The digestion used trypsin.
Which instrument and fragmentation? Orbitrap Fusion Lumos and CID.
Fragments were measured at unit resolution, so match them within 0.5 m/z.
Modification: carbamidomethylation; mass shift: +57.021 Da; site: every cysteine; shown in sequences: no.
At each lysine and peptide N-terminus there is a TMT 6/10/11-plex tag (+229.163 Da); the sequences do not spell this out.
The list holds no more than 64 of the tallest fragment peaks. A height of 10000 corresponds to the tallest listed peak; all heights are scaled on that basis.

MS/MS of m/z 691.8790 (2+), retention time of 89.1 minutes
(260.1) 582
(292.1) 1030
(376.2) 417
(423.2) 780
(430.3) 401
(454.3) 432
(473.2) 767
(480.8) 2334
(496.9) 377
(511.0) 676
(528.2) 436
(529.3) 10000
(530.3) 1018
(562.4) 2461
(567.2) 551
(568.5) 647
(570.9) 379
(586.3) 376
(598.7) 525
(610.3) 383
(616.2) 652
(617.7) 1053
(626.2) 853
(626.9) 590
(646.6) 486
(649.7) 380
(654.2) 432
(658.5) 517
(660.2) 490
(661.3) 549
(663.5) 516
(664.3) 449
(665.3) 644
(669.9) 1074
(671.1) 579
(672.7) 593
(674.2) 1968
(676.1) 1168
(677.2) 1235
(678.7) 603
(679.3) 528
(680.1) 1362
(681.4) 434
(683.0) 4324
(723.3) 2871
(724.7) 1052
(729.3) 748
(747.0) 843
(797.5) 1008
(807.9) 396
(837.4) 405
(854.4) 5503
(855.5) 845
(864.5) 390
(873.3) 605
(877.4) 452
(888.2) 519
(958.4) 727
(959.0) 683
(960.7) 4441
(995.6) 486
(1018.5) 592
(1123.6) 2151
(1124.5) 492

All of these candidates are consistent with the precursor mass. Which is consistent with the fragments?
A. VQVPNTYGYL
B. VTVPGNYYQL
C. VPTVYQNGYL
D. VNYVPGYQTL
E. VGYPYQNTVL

Option B.

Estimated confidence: high
Peak assignments: 260.1 -> y(2), 423.2 -> y(3), 586.3 -> y(4), 854.4 -> y(7), 430.3 -> b(2), 529.3 -> b(3), 626.2 -> b(4), 797.5 -> b(6), 960.7 -> b(7), 1123.6 -> b(8), 837.4 -> y(7)-NH3, 665.3 -> b(5)-H2O, 683.0 -> p-H2O²⁺, 530.3 -> b(3) isotope, 855.5 -> y(7) isotope, 1124.5 -> b(8) isotope